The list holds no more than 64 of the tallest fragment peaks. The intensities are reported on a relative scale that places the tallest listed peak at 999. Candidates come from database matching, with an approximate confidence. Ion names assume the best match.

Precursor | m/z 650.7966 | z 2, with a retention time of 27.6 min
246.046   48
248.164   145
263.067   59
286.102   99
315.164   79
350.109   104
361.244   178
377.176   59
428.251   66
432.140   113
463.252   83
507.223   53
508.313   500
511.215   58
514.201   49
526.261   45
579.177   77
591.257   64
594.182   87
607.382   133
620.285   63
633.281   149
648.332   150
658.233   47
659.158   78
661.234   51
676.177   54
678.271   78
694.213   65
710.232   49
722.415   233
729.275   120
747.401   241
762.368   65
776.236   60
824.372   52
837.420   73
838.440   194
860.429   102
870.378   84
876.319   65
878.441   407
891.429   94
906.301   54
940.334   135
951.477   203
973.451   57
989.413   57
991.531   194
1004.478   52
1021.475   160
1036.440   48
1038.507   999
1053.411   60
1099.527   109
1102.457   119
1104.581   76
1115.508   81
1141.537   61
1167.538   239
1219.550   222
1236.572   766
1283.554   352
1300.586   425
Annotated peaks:
mz,ion
248.164,y2 +TK
361.244,y3 +I
508.313,y4 +F
607.382,y5 +V
722.415,y6 +D
837.420,y7 +D
951.477,y8 +N
1038.507,y9 +S
263.067,b2 +DM(ox)
579.177,b5 +SND
940.334,b8 +DVF
1053.411,b9 +I
1021.475,y9-NH3
1167.538,y10-H2O
286.102,b3-CH4SO
676.177,b6-H2O
776.236,b7-NH3
989.413,b9-CH4SO
Match: DM(ox)SNDDVFITK
Estimated confidence: probable, 90%
Modifications: oxidation on M2; Calculated mass: 1299.5653 Da; Bond coverage: 8 of 10; Species: Flavobacterium johnsoniae; Precursor neutral mass: 1299.579 Da; Order not fixed by the main ion series: D1-M2, T10-K11

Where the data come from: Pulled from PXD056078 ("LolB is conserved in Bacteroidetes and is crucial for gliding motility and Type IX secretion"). Derived from Flavobacterium johnsoniae. Cleavage enzyme: trypsin. Recorded on timsTOF Pro.